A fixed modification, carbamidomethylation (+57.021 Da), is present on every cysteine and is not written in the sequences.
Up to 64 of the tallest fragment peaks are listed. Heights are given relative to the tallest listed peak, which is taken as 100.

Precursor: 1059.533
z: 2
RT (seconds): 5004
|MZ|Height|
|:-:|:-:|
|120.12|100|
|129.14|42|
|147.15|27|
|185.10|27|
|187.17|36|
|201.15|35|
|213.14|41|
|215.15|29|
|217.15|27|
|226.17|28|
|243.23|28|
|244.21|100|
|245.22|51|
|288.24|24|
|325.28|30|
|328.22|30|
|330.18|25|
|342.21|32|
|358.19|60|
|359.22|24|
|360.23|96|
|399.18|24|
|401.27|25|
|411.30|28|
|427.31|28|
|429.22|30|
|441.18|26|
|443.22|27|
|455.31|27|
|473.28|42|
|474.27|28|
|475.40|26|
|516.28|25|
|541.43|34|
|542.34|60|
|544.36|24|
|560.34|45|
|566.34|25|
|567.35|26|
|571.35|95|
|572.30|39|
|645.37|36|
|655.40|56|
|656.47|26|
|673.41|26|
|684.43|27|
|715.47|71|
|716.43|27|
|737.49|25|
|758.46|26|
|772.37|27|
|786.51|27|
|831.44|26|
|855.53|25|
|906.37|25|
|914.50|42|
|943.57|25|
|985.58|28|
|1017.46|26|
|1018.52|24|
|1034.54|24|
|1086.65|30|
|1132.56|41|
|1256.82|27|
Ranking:
* DPFLSIVTIDGEFLPDDPK - 0.99
Elemental formula: C98H148N20O32
Calculated monoisotopic mass: 2117.0569 Da
Backbone bonds with an ion: 15 of 18
From protein: Carboxylic ester hydrolase (A0A913X6Z6)
Position in protein: 316-334
Species: Exaiptasia diaphana
Order not shown by the fragments: D1-P2, T8-I9, G11-E12
Assigned peaks:
Imm-F: 120.12
y1-H2O+: 129.14
y1+: 147.15
a2+: 185.10
b2+: 213.14
y2-H2O+: 226.17
y2+: 244.21
b3-H2O+: 342.21
y3+: 359.22
b3+: 360.23
b4-H2O+: 455.31
b4+: 473.28
y4+: 474.27
b5-H2O+: 542.34
b5+: 560.34
y5+: 571.35
y5+ 13C: 572.30
a6+: 645.37
b6-H2O+: 655.40
b6-H2O+ 13C: 656.47
b6+: 673.41
y6+: 684.43
b7+: 772.37
y7+: 831.44
b8-H2O+: 855.53
y8-NH3+: 943.57
y9+: 1017.46
y10+: 1132.56

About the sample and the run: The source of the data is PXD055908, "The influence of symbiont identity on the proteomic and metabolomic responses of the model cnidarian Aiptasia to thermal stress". Sample origin: Exaiptasia diaphana. The sample: material: host tissue fraction (symbionts removed). Digestion enzyme: trypsin. Mass spectrometer Orbitrap Fusion Lumos, fragmentation HCD. Low-resolution MS/MS; allow 0.5 m/z on fragment masses.